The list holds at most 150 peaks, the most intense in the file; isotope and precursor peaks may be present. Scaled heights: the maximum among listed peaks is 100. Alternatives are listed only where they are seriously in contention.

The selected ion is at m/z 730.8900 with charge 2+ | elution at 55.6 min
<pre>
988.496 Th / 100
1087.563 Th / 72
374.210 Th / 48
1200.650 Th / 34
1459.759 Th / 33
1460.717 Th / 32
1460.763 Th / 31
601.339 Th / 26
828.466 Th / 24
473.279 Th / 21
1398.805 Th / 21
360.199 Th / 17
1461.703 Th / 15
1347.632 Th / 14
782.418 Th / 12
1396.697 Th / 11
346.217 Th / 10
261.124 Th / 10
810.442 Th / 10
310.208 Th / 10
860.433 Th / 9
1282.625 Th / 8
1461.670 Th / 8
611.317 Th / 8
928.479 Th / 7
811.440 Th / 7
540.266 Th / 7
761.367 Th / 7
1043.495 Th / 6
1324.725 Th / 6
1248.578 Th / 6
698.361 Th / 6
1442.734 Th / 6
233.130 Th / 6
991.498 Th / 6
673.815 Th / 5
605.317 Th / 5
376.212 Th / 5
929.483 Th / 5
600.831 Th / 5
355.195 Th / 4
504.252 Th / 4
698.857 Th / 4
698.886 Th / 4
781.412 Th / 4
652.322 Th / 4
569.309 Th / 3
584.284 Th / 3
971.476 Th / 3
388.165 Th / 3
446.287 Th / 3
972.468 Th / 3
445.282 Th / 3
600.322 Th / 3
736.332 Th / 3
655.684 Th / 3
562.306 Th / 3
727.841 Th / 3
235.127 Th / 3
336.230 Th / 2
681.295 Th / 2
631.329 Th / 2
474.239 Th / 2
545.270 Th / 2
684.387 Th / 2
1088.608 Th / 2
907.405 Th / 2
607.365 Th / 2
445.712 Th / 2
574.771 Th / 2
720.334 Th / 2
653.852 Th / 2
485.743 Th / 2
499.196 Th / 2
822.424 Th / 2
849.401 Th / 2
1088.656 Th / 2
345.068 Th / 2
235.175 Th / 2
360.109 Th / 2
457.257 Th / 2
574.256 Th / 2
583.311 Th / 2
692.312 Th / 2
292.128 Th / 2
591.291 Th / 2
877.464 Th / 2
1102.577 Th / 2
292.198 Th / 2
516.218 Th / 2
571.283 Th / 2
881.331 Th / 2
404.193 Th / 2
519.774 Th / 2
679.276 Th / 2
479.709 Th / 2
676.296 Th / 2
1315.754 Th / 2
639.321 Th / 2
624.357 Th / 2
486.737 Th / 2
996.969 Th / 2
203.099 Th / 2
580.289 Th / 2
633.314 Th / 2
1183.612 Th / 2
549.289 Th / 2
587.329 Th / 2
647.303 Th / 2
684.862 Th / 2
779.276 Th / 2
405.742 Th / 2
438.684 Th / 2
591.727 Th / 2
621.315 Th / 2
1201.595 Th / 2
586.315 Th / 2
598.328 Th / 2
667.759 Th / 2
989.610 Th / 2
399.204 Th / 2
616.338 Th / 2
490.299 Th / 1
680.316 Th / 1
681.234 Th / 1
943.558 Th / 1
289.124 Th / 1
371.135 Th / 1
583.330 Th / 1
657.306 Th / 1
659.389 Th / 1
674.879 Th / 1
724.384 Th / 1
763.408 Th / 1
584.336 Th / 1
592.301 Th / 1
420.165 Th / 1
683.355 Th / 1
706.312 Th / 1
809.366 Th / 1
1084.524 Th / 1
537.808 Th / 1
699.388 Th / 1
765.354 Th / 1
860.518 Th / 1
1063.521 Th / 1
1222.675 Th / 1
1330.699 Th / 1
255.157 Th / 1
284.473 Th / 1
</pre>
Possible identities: {"M[+15.9949]LLVC[+57.0215]QVQLNAR": "very high"}
Modifications: oxidation on M1 and carbamidomethylation on C5; Chemical formula: C61H109N19O18S2; Monoisotopic mass: 1459.7639 Da; Mass error: +1.0 ppm; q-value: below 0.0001; Precursor neutral mass: 1459.765 Da; Order not fixed by the main ion series: M1-L2, N10-R12
Identified fragments: 360.199 y3, 601.339 y5, 828.466 y7, 1087.563 y9, 1200.650 y10, 600.831 y10^2, 261.124 b2, 374.210 b3, 473.279 b4, 633.314 b5, 761.367 b6, 860.433 b7, 988.496 b8, 1183.612 y10-NH3, 569.309 b5-CH4SO, 971.476 b8-NH3, 233.130 a2, 346.217 a3, 445.282 a4, 605.317 a5, 698.886 precursor-CH4SO^2, 1460.763 precursor, 388.165 internal VC[+57.0215]Q, 699.388 precursor-CH4SO^2 iso1

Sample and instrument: Peptides were produced with trypsin as the protease. The instrument used was timsTOF Pro.